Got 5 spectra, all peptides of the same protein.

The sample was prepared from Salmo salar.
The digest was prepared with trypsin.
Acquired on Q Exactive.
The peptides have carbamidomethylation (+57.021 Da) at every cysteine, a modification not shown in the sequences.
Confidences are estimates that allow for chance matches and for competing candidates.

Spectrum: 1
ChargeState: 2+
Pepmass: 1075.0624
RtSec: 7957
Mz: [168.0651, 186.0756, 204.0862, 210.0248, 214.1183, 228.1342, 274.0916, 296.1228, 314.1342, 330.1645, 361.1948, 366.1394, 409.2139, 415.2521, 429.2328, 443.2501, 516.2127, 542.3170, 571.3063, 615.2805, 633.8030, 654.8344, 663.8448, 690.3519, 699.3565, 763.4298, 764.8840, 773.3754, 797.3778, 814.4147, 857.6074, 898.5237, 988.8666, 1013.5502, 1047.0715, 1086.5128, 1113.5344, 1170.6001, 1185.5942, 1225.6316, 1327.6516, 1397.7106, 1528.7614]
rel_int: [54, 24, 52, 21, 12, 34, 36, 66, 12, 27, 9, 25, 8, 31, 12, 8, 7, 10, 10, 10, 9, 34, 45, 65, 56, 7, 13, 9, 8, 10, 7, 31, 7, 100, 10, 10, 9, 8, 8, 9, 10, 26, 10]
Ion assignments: {"y2 +NY": 296.1228, "y3 +I": 409.2139, "b3 +ITD": 330.1645, "b4 +I": 443.2501, "b5 +V": 542.3170, "b8 +KDL": 898.5237, "b9 +D": 1013.5502, "b11 +PD": 1225.6316, "b12++ +T": 663.8448, "b13 +A": 1397.7106, "b13++": 699.3565, "b14 +M": 1528.7614, "b14++": 764.8840, "b15++ +V": 814.4147, "b12-H2O++": 654.8344, "b13-H2O++": 690.3519, "a4": 415.2521, "IN internal": 228.1342, "PDT internal": 314.1342, "TDIV internal": 429.2328, "PDTAM internal": 516.2127, "PDTAMV internal": 615.2805}
Peptide call: ITDIVKDLDPDTAMVLINY
Confidence: near certain, 99%

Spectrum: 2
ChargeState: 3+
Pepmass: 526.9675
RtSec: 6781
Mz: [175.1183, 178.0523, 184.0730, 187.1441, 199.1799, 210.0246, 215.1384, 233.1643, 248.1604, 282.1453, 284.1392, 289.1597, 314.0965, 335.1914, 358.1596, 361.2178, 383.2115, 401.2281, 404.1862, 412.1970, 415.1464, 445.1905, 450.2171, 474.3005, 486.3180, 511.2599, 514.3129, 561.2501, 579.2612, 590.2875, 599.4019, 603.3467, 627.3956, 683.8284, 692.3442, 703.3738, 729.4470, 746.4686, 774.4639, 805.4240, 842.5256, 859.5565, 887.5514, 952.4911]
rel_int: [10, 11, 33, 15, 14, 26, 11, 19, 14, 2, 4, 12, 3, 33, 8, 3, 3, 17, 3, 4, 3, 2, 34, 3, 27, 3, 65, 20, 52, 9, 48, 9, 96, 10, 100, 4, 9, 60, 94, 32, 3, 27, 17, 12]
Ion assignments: {"y2 +TK": 248.1604, "y3 +S": 335.1914, "y4 +D": 450.2171, "y5 +E": 579.2612, "y6 +L": 692.3442, "y7 +I": 805.4240, "y8 +F": 952.4911, "b3 +RPF": 401.2281, "b4 +L": 514.3129, "b5 +L": 627.3956, "b6 +F": 774.4639, "b7 +I": 887.5514, "y5-H2O": 561.2501, "a4": 486.3180, "a5": 599.4019, "a6": 746.4686, "a7": 859.5565, "LED internal": 358.1596, "LEDS internal": 445.1905}
Peptide call: RPFLLFILEDSTK
Confidence: near certain, 99%

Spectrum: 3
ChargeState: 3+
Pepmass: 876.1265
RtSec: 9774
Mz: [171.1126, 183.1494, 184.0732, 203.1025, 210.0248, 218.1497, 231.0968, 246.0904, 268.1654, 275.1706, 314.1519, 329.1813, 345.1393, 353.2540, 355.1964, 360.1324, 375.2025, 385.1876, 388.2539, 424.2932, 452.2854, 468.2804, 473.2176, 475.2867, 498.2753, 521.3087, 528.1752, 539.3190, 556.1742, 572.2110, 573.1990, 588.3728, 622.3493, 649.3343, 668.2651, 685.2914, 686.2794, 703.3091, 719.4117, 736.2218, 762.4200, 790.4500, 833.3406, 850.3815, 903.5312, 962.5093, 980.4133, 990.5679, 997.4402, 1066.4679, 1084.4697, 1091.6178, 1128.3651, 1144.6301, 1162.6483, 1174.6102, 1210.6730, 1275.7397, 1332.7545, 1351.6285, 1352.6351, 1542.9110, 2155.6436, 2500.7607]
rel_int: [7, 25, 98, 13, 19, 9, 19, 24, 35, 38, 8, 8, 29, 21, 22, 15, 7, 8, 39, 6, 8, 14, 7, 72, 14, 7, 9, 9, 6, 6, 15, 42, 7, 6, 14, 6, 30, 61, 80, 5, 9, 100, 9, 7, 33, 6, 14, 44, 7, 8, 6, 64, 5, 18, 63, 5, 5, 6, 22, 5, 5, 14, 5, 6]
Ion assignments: {"y2 +AK": 218.1497, "y3 +G": 275.1706, "y4 +L": 388.2539, "y5 +S": 475.2867, "y6 +L": 588.3728, "y7 +M": 719.4117, "y8 +A": 790.4500, "y9 +L": 903.5312, "y10 +S": 990.5679, "y11 +T": 1091.6178, "y12 +A": 1162.6483, "y13 +I": 1275.7397, "y14 +G": 1332.7545, "y16 +PL": 1542.9110, "b2 +TE": 231.0968, "b3 +N": 345.1393, "b6 +MNI": 703.3091, "b7 +F": 850.3815, "b8 +F": 997.4402, "b9 +S": 1084.4697, "b12 +PLG": 1351.6285, "y12-H2O": 1144.6301, "b5-H2O": 572.2110, "b5-NH3": 573.1990, "b6-H2O": 685.2914, "b6-NH3": 686.2794, "b7-NH3": 833.3406, "b8-NH3": 980.4133, "b9-H2O": 1066.4679, "a2": 203.1025, "LG internal": 171.1126, "NM internal": 246.0904, "PLG internal": 268.1654, "SLGA internal": 329.1813, "SPLG internal": 355.1964, "NMN internal": 360.1324, "NIF internal": 375.2025, "PLGIA internal": 452.2854, "NMNI internal": 473.2176, "b12 13C": 1352.6351}
Peptide call: TENMNIFFSPLGIATSLAMLSLGAK
Confidence: near certain, 99%

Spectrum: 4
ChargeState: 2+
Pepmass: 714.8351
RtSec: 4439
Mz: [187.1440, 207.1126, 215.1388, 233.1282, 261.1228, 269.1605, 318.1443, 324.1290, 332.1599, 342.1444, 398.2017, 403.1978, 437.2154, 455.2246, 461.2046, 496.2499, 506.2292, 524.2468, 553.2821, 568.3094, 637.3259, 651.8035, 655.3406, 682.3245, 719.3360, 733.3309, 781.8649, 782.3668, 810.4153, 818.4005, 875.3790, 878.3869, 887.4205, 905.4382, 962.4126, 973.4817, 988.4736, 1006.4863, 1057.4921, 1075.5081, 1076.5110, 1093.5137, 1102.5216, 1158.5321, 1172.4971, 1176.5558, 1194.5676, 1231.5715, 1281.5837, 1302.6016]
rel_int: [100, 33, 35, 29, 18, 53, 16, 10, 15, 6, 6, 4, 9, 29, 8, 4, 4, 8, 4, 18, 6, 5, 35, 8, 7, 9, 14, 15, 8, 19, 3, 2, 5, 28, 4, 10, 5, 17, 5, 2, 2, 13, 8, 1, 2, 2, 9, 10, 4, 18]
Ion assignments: {"y2 +HL": 269.1605, "y3 +E": 398.2017, "y4 +G": 455.2246, "y5 +L": 568.3094, "y6 +S": 655.3406, "y7 +Y": 818.4005, "y8 +S": 905.4382, "y9 +T": 1006.4863, "y10 +S": 1093.5137, "y11 +T": 1194.5676, "y12 +S": 1281.5837, "y4-H2O": 437.2154, "y6-H2O": 637.3259, "y8-H2O": 887.4205, "y9-H2O": 988.4736, "y10-H2O": 1075.5081, "y11-H2O": 1176.5558, "b3-H2O": 318.1443, "b5-H2O": 506.2292, "a2": 207.1126, "GEH internal": 324.1290, "y10-H2O 13C": 1076.5110}
Peptide call: FSTSTSYSLGEHL
Confidence: near certain, 99%

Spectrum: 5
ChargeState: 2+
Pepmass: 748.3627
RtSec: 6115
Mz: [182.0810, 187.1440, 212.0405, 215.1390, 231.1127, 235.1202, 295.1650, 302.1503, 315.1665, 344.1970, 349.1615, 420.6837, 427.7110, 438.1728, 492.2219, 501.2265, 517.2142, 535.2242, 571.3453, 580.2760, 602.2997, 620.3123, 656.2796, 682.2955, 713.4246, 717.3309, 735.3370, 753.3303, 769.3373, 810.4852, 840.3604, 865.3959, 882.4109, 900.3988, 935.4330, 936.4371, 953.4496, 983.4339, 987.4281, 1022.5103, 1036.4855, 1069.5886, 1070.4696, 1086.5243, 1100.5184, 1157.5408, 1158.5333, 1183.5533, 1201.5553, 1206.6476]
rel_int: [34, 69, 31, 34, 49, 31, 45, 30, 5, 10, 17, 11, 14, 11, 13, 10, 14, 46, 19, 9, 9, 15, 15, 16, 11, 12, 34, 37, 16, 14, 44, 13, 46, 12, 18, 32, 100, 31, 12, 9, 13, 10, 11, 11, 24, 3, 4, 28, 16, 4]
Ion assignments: {"y1 +Y": 182.0810, "y2 +L": 295.1650, "b6": 620.3123, "b7 +D": 735.3370, "b8 +F": 882.4109, "b9 +A": 953.4496, "b10 +F": 1100.5184, "b11 +T": 1201.5553, "b6-H2O": 602.2997, "b6-NH3++": 302.1503, "b7-H2O": 717.3309, "b8-NH3": 865.3959, "b9-H2O": 935.4330, "b9-NH3": 936.4371, "b11-H2O": 1183.5533, "TL-CO internal": 187.1440, "TL internal": 215.1390, "PH internal": 235.1202, "PHN internal": 349.1615, "HNAD internal": 438.1728, "PHNAD internal": 535.2242, "PHNADF internal": 682.2955}
Peptide call: LSPHNADFAFTLY
Confidence: near certain, 99%

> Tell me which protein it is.
Alpha-1-antitrypsin homolog (LOC106608112, A0A1S3SAE4).

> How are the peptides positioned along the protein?
LSPHNADFAFTLY (59-71), TENMNIFFSPLGIATSLAMLSLGAK (79-103), ITDIVKDLDPDTAMVLINY (201-219), FSTSTSYSLGEHL (323-335), RPFLLFILEDSTK (400-412).

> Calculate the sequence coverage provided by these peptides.
Coverage: 83 of 426 residues, 19%.